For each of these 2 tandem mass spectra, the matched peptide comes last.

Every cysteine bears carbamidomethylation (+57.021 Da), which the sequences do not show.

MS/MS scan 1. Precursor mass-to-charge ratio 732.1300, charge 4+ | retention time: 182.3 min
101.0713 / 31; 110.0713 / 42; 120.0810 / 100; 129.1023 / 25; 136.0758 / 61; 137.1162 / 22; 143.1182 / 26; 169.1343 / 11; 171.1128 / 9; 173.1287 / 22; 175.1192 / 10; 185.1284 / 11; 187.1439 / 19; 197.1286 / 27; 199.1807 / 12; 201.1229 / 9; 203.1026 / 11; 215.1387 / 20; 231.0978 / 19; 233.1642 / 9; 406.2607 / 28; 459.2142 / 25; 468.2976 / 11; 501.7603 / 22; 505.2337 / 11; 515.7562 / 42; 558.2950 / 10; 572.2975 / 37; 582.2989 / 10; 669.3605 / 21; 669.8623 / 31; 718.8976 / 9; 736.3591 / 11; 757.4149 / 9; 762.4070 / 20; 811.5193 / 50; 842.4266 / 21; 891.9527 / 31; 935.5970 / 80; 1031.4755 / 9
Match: TEALNHHNLLVCSVTDFYPAQIKVR - 90%
Peak annotations: Q immonium (101.0713), H immonium (110.0713), F immonium (120.0810), Y immonium (136.0758), int. VT-CO (173.1287), y1+ (175.1192), int. AL (185.1284), int. VT (201.1229), a2+ (203.1026), b2+ (231.0978), y7++ (406.2607), b8++ (459.2142), b9++ (515.7562), b10++ (572.2975), y11++ (669.3605), y11++ isotope (669.8623), y12++ (718.8976), b13-H2O++ (736.3591), y13++ (762.4070), y7+ (811.5193), y14++ (842.4266), y15++ (891.9527)

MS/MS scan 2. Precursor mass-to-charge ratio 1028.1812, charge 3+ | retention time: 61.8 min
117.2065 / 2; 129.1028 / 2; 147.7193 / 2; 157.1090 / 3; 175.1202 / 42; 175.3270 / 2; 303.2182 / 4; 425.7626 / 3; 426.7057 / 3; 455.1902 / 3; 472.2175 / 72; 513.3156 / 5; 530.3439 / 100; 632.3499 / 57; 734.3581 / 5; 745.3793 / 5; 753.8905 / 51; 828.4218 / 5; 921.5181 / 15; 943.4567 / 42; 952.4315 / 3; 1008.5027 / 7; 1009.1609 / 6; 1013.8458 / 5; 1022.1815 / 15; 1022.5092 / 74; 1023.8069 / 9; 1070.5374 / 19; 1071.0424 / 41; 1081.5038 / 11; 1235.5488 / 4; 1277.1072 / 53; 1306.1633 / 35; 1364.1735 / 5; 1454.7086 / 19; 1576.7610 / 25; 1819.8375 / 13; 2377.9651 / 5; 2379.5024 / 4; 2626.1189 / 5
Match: RAEDGSVIDYELIDQDARDLYDAGVKR - 90%
Peak annotations: y1-H2O+ (157.1090), y1+ (175.1202), y2+ (303.2182), b4-NH3+ (455.1902), b4+ (472.2175), y5-NH3+ (513.3156), y5+ (530.3439), y11++ (632.3499), y13-NH3++ (745.3793), y13++ (753.8905), b8+ (828.4218), y8+ (921.5181), b9+ (943.4567), precursor-H2O+++ (1022.1815), precursor-NH3+++ (1022.5092), y18++ (1070.5374), y18++ isotope (1071.0424), b19++ (1081.5038), b11+ (1235.5488), b22++ (1277.1072), y23++ (1306.1633), b26++ (1454.7086), b14+ (1576.7610), b16+ (1819.8375)

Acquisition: Species of origin: Homo sapiens. Digestion of the proteins employed trypsin. The peptide ions were fragmented by HCD.